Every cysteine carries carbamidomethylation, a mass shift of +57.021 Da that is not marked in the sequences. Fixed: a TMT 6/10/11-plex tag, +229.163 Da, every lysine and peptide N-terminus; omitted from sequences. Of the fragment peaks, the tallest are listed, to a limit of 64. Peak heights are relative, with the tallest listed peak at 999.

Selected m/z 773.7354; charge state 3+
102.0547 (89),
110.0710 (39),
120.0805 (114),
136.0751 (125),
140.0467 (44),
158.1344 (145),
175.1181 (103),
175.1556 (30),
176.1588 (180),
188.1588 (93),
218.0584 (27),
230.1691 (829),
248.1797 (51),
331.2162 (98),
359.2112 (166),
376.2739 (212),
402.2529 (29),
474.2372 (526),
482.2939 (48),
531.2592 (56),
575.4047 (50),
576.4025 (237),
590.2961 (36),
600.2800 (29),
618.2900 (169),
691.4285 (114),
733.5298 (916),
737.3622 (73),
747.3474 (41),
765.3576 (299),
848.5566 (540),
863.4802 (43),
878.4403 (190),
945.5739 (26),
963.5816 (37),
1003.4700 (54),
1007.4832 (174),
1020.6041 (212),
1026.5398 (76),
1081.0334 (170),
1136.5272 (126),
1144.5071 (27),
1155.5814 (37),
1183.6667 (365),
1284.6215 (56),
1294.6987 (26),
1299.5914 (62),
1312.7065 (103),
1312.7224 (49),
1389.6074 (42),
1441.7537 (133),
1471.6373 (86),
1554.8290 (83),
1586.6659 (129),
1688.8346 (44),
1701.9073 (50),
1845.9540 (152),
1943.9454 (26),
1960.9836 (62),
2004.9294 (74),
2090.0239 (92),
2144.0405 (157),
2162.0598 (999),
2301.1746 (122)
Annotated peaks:
376.2739 → y1 +K
733.5298 → y2 +K
848.5566 → y3 +D
963.5816 → y4 +D
482.2939 → y4 2+
1020.6041 → y5 +G
1183.6667 → y6 +Y
1441.7537 → y8 +EE
1554.8290 → y9 +I
1701.9073 → y10 +F
1845.9540 → y12 +GS
1960.9836 → y13 +D
359.2112 → b1 +E
474.2372 → b2 +D
531.2592 → b3 +G
618.2900 → b4 +S
765.3576 → b5 +F
878.4403 → b6 +I
1007.4832 → b7 +E
1136.5272 → b8 +E
1299.5914 → b9 +Y
1471.6373 → b11 +GD
1586.6659 → b12 +D
945.5739 → y4-H2O
1294.6987 → y7-H2O
600.2800 → b4-H2O
747.3474 → b5-H2O
331.2162 → a1
590.2961 → a4
737.3622 → a5
102.0547 → imm(E)
120.0805 → imm(F)
136.0751 → imm(Y)
230.1691 → intact tag
Plausible peptides:
  EDGSFIEEYGDDKK [99%]
Mods: only the fixed ones
Molecular formula: C94[13C]12H162N19[15N]3O35
Monoisotopic mass: 2318.1887 Da
Mass error: -1.8 ppm
Matched intensity: 65%
Cleavages seen: 13 of 13
Protein: Neuroglian (NEMVEDRAFT_v1g240518, A7RT95)
Protein positions: 1320-1333
Taxon: Nematostella vectensis
Observed mass: 2318.184 Da

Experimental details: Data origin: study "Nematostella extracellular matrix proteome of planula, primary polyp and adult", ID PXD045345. Derived from Nematostella vectensis. Conditions of this sample: material: decellularized mesoglea (extracellular matrix). Digested with trypsin. Acquisition instrument: Q Exactive.